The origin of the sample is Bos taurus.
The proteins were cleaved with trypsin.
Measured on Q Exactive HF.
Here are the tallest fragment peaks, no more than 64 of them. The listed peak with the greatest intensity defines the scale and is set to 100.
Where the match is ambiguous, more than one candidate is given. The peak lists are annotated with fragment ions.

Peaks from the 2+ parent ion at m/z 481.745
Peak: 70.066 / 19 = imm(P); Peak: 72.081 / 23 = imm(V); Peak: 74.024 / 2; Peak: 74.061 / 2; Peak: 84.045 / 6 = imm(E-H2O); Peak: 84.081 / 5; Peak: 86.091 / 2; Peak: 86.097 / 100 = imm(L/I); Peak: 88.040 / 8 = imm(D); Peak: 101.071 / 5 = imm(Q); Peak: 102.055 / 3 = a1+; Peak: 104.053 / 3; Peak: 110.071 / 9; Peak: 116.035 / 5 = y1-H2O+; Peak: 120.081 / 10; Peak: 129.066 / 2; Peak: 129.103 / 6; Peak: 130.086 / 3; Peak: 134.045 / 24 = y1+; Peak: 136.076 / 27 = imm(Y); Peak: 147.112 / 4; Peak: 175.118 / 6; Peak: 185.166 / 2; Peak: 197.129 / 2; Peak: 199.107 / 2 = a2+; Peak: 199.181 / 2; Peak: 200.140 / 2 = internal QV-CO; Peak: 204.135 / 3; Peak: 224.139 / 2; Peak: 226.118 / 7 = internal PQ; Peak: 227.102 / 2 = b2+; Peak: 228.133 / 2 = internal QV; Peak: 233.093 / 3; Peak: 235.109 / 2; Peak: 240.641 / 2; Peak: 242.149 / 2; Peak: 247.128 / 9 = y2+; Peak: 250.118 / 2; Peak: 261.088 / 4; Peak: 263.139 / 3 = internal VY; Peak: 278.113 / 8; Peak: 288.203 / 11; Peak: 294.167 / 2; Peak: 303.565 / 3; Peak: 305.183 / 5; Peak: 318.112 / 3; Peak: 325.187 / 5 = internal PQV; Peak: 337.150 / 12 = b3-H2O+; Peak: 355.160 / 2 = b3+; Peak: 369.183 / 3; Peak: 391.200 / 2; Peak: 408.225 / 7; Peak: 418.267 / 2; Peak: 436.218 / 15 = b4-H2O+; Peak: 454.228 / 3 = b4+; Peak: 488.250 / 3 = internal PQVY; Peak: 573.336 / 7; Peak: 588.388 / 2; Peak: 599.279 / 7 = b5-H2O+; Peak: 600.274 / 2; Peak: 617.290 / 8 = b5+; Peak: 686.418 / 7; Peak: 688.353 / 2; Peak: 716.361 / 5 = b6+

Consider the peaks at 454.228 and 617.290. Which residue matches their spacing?
The distance between the peaks is 163.062, which fits the residue mass of tyrosine (Y), 163.063.

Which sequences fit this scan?
EPQVYVLD
Est. probability: 99%

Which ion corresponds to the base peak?
m/z 86.097: imm(L/I), the immonium ion of leucine or isoleucine.

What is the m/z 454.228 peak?
The signal at m/z 454.228 corresponds to b4+, namely the first 4 residues (EPQV), charge 1+.

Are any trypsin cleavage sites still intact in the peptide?
No.